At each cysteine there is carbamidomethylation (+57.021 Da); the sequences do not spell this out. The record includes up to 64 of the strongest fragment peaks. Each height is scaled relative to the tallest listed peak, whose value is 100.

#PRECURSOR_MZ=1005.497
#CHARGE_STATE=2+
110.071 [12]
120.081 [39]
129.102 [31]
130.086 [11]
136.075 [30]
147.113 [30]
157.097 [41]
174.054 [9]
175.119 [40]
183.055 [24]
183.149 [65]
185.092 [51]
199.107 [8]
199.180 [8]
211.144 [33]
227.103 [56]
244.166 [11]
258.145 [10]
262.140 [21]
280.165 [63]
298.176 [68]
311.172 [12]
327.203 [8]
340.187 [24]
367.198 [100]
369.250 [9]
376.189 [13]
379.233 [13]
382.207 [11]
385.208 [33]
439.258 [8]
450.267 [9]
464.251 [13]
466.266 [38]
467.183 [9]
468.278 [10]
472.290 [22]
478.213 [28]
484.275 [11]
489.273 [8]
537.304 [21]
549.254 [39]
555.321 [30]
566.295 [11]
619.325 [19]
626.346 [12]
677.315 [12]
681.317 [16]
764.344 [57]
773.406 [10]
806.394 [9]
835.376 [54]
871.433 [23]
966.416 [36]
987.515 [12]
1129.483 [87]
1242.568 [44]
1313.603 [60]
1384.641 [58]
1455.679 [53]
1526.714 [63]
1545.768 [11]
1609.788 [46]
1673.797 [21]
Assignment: SPISVAAAAIYMASQASEDK
Assignment confidence: almost certain
PTMs: none
Molecular formula: C86H140N22O31S
Calculated mass: 2008.9776 Da
Bond coverage: 17 of 19
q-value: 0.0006
Measured neutral mass: 2008.979 Da
Order not fixed by the main ion series: S1-P2, S17-E18
Labelled peaks: y1-H2O = 129.10, y1-NH3 = 130.09, imm(Y) = 136.08, y1 = 147.11, a2 = 157.10, PI-CO internal = 183.15, b2 = 185.09, PI internal = 211.14, SVA internal = 258.15, y2 = 262.14, b3-H2O = 280.17, b3 = 298.18, AAAI internal = 327.20, b4-H2O = 367.20, b4 = 385.21, b5-H2O = 466.27, PISVA internal = 468.28, y4 = 478.21, b5 = 484.28, b6-H2O = 537.30, y5 = 549.25, b7 = 626.35, y6 = 677.32, y7 = 764.34, y8 = 835.38, y9 = 966.42, y10 = 1129.48, y11 = 1242.57, y12 = 1313.60, y13 = 1384.64, y14 = 1455.68, y15 = 1526.71

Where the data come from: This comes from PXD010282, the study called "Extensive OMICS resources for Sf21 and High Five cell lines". Species in the dataset: Spodoptera frugiperda and Trichoplusia ni. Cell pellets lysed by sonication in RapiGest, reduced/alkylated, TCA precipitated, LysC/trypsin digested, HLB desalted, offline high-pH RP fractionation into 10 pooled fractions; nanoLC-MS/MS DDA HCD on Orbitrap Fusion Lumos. Experimental condition: strain: Sf21; material: cells; extract: tryptic peptides, high pH reversed-phase prefractionated; method: MaxQuant Andromeda peak list, HCD FTMS. Peptides were generated by digestion with trypsin. Note that fragments of known charge are reported as if singly charged.